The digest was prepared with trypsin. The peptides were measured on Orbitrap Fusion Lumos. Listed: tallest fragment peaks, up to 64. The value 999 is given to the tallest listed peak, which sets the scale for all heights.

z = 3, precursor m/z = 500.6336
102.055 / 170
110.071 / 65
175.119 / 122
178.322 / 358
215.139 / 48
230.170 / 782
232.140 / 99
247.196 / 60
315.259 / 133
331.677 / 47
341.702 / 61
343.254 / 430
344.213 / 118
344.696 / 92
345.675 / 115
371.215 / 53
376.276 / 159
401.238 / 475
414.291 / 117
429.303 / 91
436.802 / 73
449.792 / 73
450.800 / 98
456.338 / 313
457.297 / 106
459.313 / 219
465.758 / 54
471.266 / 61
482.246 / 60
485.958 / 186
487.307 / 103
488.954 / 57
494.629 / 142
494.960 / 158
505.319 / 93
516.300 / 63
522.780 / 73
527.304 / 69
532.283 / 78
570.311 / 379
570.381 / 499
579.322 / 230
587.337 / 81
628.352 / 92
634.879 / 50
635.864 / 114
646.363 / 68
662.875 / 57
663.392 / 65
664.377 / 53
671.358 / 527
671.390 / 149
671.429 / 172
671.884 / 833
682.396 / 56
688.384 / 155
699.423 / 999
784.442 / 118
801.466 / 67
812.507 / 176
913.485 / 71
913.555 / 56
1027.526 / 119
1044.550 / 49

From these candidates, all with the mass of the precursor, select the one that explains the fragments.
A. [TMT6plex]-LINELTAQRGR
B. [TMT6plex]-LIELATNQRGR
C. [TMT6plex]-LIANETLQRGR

Answer: A
Count of matched b and y ions: 20 for A, 10 for B and 10 for C.

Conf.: confident, 99%
Peak identities: {"102.06": "immonium E", "175.12": "y1", "215.14": "internal-LT", "230.17": "cleaved tag", "232.14": "y2", "315.26": "a1", "343.25": "b1", "344.70": "y6 2+", "371.22": "y3-NH3", "401.24": "y7 2+", "456.34": "b2", "465.76": "y8 2+", "494.63": "precursor-H2O 3+", "494.96": "precursor-NH3 3+", "516.30": "y4", "522.78": "y9 2+", "570.31": "y5-NH3", "570.38": "b3", "579.32": "y10 2+", "587.34": "y5", "634.88": "b9 2+", "663.39": "b10 2+", "671.36": "y6-NH3", "671.43": "a4", "682.40": "b4-NH3", "688.38": "y6", "699.42": "b4", "784.44": "y7-NH3", "801.47": "y7", "812.51": "b5", "913.49": "y8-NH3", "913.56": "b6", "1027.53": "y9-NH3", "1044.55": "y9"}